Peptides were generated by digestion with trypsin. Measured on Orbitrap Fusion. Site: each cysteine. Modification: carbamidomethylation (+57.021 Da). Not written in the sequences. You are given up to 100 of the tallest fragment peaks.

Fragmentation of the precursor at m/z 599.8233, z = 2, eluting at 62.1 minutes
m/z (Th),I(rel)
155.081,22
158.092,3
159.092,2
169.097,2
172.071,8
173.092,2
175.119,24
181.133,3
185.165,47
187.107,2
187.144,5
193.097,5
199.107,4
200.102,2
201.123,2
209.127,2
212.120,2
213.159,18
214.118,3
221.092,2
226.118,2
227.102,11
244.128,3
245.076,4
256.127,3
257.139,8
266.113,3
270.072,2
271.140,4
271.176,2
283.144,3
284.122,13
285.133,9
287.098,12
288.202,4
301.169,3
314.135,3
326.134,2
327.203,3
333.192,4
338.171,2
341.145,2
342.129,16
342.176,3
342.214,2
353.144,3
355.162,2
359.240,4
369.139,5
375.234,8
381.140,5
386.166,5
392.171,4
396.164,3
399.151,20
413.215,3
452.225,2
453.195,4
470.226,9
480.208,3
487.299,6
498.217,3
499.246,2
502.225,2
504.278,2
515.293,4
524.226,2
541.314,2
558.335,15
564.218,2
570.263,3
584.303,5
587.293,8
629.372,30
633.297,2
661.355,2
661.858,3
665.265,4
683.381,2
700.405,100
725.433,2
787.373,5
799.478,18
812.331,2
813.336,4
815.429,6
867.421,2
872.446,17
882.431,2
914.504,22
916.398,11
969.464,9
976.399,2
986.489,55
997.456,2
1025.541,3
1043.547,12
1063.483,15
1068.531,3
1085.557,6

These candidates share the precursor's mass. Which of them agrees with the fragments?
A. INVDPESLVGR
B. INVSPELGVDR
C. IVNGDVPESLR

C (IVNGDVPESLR). Count the b and y ions that match: 4 for A, 4 for B and 12 for C.

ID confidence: 0.99
Marked peaks: y1-17 158.092, int(NG) 172.071, y1 175.119, a2 185.165, int(PE-28) 199.107, int(SL) 201.123, b2 213.159, int(VN) 214.118, int(PE) 227.102, int(VNG) 271.140, y2-17 271.176, int(NGD) 287.098, y2 288.202, y5^2 301.169, int(PES) 314.135, b3 327.203, y3 375.234, int(VNGD) 386.166, b5 499.246, y4 504.278, y5-17 584.303, y7 815.429, y8 872.446, y9-17 969.464, y9 986.489, y10-17 1068.531, y10 1085.557